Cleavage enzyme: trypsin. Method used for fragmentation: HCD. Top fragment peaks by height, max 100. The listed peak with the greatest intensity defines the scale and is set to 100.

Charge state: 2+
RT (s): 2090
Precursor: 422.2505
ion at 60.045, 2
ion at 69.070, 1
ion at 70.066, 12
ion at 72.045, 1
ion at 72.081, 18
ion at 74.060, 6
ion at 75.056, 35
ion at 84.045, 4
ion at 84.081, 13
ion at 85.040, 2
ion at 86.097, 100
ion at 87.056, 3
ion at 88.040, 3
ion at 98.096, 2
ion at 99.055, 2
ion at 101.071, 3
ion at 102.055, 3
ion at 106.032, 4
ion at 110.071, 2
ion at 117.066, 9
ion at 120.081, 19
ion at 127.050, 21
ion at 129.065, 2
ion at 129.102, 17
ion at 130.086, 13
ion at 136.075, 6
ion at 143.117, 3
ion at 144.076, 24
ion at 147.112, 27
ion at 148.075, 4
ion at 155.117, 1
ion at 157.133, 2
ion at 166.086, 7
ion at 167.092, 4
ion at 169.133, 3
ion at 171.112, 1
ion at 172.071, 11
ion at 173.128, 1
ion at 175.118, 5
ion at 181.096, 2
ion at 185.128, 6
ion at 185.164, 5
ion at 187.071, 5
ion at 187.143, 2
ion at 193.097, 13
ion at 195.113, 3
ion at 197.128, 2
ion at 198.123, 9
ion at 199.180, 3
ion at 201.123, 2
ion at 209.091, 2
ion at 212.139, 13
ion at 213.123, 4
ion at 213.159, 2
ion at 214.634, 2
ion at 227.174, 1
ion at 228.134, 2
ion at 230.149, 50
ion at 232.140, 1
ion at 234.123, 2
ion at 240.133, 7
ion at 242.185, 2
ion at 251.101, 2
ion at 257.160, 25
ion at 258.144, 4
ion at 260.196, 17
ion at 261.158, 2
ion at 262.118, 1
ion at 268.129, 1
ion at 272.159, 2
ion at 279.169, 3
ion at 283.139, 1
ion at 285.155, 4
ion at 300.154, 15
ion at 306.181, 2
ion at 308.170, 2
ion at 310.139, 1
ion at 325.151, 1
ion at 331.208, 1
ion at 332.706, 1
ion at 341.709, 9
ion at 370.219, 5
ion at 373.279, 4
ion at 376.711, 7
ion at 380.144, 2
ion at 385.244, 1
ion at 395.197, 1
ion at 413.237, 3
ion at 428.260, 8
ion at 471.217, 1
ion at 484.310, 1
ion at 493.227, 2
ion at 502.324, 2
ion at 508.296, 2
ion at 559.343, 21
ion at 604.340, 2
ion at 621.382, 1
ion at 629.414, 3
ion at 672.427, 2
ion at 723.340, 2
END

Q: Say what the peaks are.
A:
  147.112 y(1)
  260.196 y(2)
  373.279 y(3)
  502.324 y(4)
  559.343 y(5)
  672.427 y(6)
  172.071 b(1)
  285.155 b(2)
  471.217 b(4)
  129.102 y(1)-H2O
  130.086 y(1)-NH3
  242.185 y(2)-H2O
  484.310 y(4)-H2O
  268.129 b(2)-NH3
  325.151 b(3)-NH3
  144.076 a(1)
  257.160 a(2)
  300.154 LGE internal
  413.237 LGEI internal
  84.045 Imm-E-H2O
  84.081 Imm-K-NH3
  86.097 Imm-L/I
  87.056 Imm-N
  102.055 Imm-E

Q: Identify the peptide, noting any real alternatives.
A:
* [+57.0215]-NLGEILK - 0.90

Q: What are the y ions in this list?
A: y1, y2, y3, y4, y5 and y6.

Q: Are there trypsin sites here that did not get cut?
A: No, none.

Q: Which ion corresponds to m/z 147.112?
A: The ion at m/z 147.112 is y(1), corresponding to the last residue (K), charge 1+.